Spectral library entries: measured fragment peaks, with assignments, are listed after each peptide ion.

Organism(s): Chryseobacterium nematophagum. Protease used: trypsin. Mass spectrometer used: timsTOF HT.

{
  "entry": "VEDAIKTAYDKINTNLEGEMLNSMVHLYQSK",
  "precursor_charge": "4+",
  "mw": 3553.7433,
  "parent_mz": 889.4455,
  "mass_to_charge": [3558.765,729.359,800.395,2623.241,1769.369,715.409,914.506,3536.706,1766.838,775.410,2263.098,3327.642,2208.033,2280.122,2236.084,2550.248,843.470,2899.422,3557.874,3030.492,787.387,3027.501,1147.523,1259.621,786.397,1092.551,1002.466,2281.089,1778.431,501.280,415.183,1636.788,729.379,1091.548,1000.513,913.472,874.480,2105.060,2642.257,638.357,2917.389,1375.657,2412.154,1073.502,2054.179,674.364,2245.091,2484.190,1305.580,803.362,891.364,1461.746,3521.711,2239.056,1360.687,1103.533,3193.542,785.323,1638.788,3454.679,851.423,755.031,1404.636,2093.989],
  "height": [1.00,0.54,0.49,0.34,0.34,0.32,0.32,0.32,0.28,0.27,0.27,0.25,0.24,0.23,0.23,0.21,0.21,0.19,0.19,0.19,0.18,0.18,0.18,0.17,0.17,0.16,0.16,0.16,0.16,0.15,0.15,0.15,0.15,0.15,0.14,0.14,0.14,0.14,0.14,0.14,0.14,0.13,0.13,0.13,0.13,0.12,0.12,0.12,0.12,0.12,0.12,0.12,0.12,0.11,0.11,0.11,0.11,0.10,0.10,0.10,0.10,0.10,0.10,0.10],
  "ann": ["","","","","","","","","","y6","","","y19","","b20","b23","","y25","","b27","","y26","","","","y9","","","","","b4","y14","","","","","y7","b19","","y5","b26","","","","","b12(2+)","","","","","","b13","","","","","b28","","","","","","","y18"]
}
Probability correct: 99%